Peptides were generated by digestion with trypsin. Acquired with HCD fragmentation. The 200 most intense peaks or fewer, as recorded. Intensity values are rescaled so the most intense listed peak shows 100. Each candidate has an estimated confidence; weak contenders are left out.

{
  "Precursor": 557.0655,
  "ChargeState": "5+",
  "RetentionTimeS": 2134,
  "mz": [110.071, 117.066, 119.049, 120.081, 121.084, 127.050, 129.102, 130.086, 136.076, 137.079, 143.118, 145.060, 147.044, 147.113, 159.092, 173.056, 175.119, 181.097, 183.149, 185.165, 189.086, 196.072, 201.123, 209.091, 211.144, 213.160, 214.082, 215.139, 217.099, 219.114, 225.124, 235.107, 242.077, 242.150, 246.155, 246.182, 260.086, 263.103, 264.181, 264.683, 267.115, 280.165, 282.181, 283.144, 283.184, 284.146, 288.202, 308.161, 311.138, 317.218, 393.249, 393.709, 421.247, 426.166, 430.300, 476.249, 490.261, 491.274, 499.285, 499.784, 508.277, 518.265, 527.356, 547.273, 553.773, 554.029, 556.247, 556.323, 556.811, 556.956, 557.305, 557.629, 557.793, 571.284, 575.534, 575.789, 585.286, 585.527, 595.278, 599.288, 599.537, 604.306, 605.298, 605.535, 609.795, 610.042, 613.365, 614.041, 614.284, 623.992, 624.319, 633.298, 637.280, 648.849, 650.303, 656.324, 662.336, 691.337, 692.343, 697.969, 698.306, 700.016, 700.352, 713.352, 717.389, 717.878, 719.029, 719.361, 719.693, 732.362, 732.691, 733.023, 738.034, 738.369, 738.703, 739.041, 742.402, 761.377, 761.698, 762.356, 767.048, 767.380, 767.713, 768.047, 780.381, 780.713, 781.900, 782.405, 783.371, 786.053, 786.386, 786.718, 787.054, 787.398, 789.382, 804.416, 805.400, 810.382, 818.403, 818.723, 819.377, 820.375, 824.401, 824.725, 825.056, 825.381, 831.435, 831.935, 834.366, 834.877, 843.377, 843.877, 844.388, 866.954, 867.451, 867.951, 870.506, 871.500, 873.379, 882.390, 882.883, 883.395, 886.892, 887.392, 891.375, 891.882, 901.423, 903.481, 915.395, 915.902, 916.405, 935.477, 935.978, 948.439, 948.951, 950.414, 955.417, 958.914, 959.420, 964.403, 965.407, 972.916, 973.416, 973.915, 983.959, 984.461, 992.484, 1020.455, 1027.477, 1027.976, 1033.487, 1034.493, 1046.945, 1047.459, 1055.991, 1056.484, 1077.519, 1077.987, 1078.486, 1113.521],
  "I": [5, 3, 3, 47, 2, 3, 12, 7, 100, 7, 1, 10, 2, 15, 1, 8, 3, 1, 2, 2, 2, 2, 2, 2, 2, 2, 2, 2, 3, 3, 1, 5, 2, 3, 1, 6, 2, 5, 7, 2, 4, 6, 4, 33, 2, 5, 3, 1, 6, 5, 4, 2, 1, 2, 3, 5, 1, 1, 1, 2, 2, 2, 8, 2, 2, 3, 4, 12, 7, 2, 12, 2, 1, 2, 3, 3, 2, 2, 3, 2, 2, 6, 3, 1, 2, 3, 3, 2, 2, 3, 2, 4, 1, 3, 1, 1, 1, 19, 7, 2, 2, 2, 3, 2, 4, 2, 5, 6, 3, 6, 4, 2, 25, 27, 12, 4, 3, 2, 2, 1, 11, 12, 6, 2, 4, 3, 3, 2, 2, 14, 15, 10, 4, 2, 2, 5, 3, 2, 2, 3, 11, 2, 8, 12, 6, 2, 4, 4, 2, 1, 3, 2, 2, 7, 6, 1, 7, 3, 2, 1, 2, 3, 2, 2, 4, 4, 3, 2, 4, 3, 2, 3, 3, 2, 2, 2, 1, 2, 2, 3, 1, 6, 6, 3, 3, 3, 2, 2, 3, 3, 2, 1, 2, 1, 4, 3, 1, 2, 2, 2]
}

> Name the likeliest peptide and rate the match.
YFDGSGGNNHAVEHYRETGYPLAVK
P(correct): 0.99

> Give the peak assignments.
147.113 [y1], 246.182 [y2], 317.218 [y3], 430.300 [y4], 527.356 [y5], 264.181 [y5^2+], 648.849 [y11^2+], 717.389 [y12^2+], 781.900 [y13^2+], 831.435 [y14^2+], 866.954 [y15^2+], 935.477 [y16^2+], 623.992 [y16^3+], 700.016 [y18^3+], 719.029 [y19^3+], 738.034 [y20^3+], 767.048 [y21^3+], 786.053 [y22^3+], 824.401 [y23^3+], 311.138 [b2], 426.166 [b3], 697.969 [b19^3+], 129.102 [y1-H2O], 130.086 [y1-NH3], 283.144 [a2], 117.066 [internal GS-CO], 127.050 [internal GS-H2O], 145.060 [internal GS], 173.056 [internal DG], 183.149 [internal PL-CO], 211.144 [internal PL], 235.107 [internal FD-CO], 242.077 [internal DGS-H2O], 260.086 [internal DGS], 263.103 [internal FD], 282.181 [internal PLA], 110.071 [immonium H], 120.081 [immonium F], 136.076 [immonium Y], 121.084 [immonium F isotope], 137.079 [immonium Y isotope], 264.683 [y5^2+ isotope], 284.146 [a2 isotope], 698.306 [b19^3+ isotope], 700.352 [y18^3+ isotope], 719.361 [y19^3+ isotope], 719.693 [y19^3+ 2nd isotope], 738.369 [y20^3+ isotope], 738.703 [y20^3+ 2nd isotope], 739.041 [y20^3+ 3rd isotope], 767.380 [y21^3+ isotope], 767.713 [y21^3+ 2nd isotope], 768.047 [y21^3+ 3rd isotope], 782.405 [y13^2+ isotope], 786.386 [y22^3+ isotope], 786.718 [y22^3+ 2nd isotope], 787.054 [y22^3+ 3rd isotope], 831.935 [y14^2+ isotope], 867.451 [y15^2+ isotope], 867.951 [y15^2+ 2nd isotope], 935.978 [y16^2+ isotope]

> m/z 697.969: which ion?
m/z 697.969 is due to b19^3+, that is, the first 19 residues (YFDGSGGNNHAVEHYRETG), charge 3+.

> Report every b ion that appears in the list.
b2, b3 and b19.